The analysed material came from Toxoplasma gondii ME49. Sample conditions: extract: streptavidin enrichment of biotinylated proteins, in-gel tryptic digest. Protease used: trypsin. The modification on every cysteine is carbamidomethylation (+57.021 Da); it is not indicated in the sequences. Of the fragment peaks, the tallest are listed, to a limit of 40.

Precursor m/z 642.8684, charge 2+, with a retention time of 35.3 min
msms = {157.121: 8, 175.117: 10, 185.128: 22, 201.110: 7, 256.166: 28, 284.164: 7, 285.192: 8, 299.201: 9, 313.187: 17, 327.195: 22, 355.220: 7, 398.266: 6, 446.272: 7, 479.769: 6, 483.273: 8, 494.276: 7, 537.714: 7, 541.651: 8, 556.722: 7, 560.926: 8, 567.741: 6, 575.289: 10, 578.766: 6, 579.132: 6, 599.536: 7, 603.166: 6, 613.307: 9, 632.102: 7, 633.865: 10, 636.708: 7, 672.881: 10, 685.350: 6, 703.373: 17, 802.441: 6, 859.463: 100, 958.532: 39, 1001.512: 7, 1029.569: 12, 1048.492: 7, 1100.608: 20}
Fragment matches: y1 = 175.12, y4 = 446.27, y6 = 703.37, y7 = 802.44, y8 = 859.46, y9 = 958.53, y9++ = 479.77, y10 = 1029.57, y11 = 1100.61, b2 = 185.13, b3 = 256.17, parent-H2O++ = 633.87, int(AAAV) = 313.19
Top candidate: IAAAVGVQESIAR - 99%
Modifications: none
Formula: C55H97N17O18
Calculated mass: 1283.7197 Da
Mass error: +1.9 ppm
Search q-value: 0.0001
From protein: KH domain protein (TGME49_320080, A0A125YV73)
Position in protein: 373-385
Protein's organism: Toxoplasma gondii
Measured neutral mass: 1283.722 Da
Order taken from the database: I1-A2, Q8-E9, S10-A12